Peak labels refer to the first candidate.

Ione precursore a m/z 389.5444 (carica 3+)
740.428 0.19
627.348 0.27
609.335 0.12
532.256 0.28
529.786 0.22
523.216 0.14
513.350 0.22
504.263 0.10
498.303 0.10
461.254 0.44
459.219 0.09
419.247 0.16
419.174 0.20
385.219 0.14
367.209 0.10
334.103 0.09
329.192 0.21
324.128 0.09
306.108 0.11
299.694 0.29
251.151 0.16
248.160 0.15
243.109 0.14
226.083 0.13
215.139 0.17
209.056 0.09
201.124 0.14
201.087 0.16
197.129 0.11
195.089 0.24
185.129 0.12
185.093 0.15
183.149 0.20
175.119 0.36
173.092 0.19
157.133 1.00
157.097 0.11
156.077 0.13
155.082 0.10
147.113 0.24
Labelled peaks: {"y1": 147.113, "b2-NH3": 226.083, "b2": 243.109, "y2": 248.160, "y3-H2O": 367.209, "y3": 385.219, "y7^2": 419.247, "y4": 498.303, "y5-H2O": 609.335, "y5": 627.348, "y6": 740.428}
Best hit: NQSPIELHTK - 99%
PTMs: none
Chemical formula: C50H83N15O17
Precursor mass error: +1.9 ppm
Intensity explained: 23%
Backbone bonds with an ion: 8 of 9
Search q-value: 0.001
Order not shown by the fragments: N1-Q2

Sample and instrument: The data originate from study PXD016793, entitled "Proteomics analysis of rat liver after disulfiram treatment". In terms of species, the sample is from Rattus norvegicus. The sample: strain: Sprague-Dawley; material: liver; treatment: none (standard diet alone); dose: 0 mg/kg body weight; medium: standard diet; time: 12 weeks. Digested with trypsin. Instrument: Q Exactive (fragmentation by HCD).